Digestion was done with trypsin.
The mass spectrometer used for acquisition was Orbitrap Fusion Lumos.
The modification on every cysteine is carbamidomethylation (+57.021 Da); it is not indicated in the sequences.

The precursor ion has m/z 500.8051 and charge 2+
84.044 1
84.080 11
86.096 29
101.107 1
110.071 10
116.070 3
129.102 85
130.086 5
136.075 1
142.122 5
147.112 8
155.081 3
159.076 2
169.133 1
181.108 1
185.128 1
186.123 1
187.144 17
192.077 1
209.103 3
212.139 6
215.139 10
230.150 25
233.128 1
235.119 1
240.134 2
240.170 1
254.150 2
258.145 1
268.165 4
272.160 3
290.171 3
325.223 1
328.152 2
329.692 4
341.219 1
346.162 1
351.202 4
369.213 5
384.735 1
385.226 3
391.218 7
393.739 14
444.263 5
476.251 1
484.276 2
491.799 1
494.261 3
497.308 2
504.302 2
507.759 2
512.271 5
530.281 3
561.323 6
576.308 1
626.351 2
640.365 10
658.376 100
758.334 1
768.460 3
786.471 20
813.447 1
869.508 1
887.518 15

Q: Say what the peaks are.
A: y1 +K at 147.112 | y7 at 786.471 | y7++ at 393.739 | y8 +T at 887.518 | y8++ at 444.263 | b2 +LT at 215.139 | b6 at 658.376 | y1-H2O at 129.102 | y1-NH3 at 130.086 | y3-H2O at 325.223 | y7-H2O at 768.460 | y7-H2O++ at 384.735 | y7-NH3++ at 385.226 | y8-H2O at 869.508 | b6-H2O at 640.365 | a2 at 187.144 | prec-H2O++ at 491.799 | imm(Q-NH3) at 84.044 | imm(K-NH3) at 84.080 | imm(L/I) at 86.096 | imm(K) at 101.107

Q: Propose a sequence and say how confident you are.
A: LTQTLTVPK (prob. 0.95)

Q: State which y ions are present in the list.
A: y1, y7 and y8.

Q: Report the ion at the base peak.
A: The ion b6 accounts for m/z 658.376: the first 6 residues (LTQTLT), charge 1+.

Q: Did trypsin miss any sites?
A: Missed sites: 0.